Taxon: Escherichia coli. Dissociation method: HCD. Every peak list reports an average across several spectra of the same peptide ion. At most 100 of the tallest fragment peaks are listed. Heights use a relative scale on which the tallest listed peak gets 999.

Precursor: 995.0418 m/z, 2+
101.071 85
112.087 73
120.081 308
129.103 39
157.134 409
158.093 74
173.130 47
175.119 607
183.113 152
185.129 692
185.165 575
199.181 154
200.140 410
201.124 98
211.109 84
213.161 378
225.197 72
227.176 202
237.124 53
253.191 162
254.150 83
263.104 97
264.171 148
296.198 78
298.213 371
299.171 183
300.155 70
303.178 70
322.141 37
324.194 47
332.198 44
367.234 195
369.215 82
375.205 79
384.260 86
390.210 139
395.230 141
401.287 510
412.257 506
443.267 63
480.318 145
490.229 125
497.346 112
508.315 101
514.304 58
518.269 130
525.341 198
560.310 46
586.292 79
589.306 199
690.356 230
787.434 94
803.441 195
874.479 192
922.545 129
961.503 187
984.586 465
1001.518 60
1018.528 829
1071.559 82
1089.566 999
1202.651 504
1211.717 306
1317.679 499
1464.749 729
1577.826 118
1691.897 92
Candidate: ALLNIFDIAGSALTAQSQR (confidence 0.99)
Intensity explained: 66%; Protein: Flagellar basal-body rod protein FlgC (flgC, P0ABX2); Position in protein: 2-20; Residues the ladder does not order: A1-L2
Peak annotations: 101.07 (Q immonium), 112.09 (R-NH3 immonium), 120.08 (F immonium), 157.13 (a2), 158.09 (y1-NH3), 175.12 (y1), 185.13 (b2), 199.18 (int(LL-CO)), 227.18 (int(LL)), 263.10 (int(FD)), 298.21 (b3), 300.16 (int(DIA)), 303.18 (y2), 375.21 (int(NIF)), 384.26 (a4), 390.21 (y3), 395.23 (b4-NH3), 412.26 (b4), 490.23 (int(NIFD)), 497.35 (a5), 508.32 (b5-NH3), 518.27 (y4), 525.34 (b5), 589.31 (y5), 690.36 (y6), 787.43 (b7), 803.44 (y7), 874.48 (y8), 961.50 (y9), 1018.53 (y10), 1071.56 (y11-H2O), 1089.57 (y11), 1202.65 (y12), 1317.68 (y13), 1464.75 (y14), 1577.83 (y15)